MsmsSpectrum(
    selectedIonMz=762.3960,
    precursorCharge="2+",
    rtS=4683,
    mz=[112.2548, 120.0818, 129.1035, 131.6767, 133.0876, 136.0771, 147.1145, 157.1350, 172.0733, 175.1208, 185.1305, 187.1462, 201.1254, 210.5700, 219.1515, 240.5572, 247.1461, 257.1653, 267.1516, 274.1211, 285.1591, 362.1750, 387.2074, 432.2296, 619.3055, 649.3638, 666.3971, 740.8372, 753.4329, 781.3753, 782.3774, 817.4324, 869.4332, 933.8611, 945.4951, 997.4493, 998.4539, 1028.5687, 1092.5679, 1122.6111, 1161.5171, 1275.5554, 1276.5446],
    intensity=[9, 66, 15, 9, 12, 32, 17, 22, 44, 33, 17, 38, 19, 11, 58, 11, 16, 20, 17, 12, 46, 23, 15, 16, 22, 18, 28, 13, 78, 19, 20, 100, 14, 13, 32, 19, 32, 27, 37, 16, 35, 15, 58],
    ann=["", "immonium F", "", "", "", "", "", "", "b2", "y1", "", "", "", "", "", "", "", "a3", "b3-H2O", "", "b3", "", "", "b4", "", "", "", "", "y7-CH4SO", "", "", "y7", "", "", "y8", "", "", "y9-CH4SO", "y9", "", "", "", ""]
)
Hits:
#1 GNIFFQPVGM(+15.99)LER (confidence 99%)
Elemental formula: C69H106N18O19S
Precursor mass error: +11.3 ppm
Matched intensity: 44%
Backbone bonds with an ion: 6 of 12
Neutral mass: 1522.777 Da

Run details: Protein digestion was performed with trypsin. Spectra from Orbitrap Fusion, fragmentation method HCD.